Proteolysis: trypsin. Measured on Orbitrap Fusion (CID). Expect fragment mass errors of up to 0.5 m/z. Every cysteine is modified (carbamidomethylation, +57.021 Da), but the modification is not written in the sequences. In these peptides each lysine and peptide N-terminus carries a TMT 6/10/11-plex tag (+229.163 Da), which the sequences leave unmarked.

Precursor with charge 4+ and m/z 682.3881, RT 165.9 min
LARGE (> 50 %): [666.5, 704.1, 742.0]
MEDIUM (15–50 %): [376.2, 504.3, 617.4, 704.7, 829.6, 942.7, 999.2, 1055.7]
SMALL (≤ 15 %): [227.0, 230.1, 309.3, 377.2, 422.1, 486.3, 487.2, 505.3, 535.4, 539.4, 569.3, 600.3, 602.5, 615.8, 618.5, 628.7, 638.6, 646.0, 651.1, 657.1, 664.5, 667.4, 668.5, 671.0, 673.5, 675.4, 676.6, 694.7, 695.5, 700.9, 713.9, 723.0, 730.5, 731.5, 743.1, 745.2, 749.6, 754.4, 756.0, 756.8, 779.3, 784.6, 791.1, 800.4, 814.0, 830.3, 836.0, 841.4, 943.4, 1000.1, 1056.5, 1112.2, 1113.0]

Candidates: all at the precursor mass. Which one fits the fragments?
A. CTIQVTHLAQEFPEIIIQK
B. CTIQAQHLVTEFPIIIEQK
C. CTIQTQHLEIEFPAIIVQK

Option A: CTIQVTHLAQEFPEIIIQK. Matched b and y ions per candidate: 16 for A, 10 for B and 6 for C.

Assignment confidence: almost certain, 99%
Assignments:
376.2  y1 +K
504.3  y2 +Q
617.4  y3 +I
309.3  y3(2+)
730.5  y4 +I
673.5  y9(2+)
756.0  b11(2+)
942.7  b14(2+) +FPE
999.2  b15(2+) +I
1055.7  b16(2+) +I
1112.2  b17(2+) +I
486.3  y2-18
829.6  y12(2+) or b12(2+)
377.2  y1 isotope
505.3  y2 isotope
618.5  y3 isotope
731.5  y4 isotope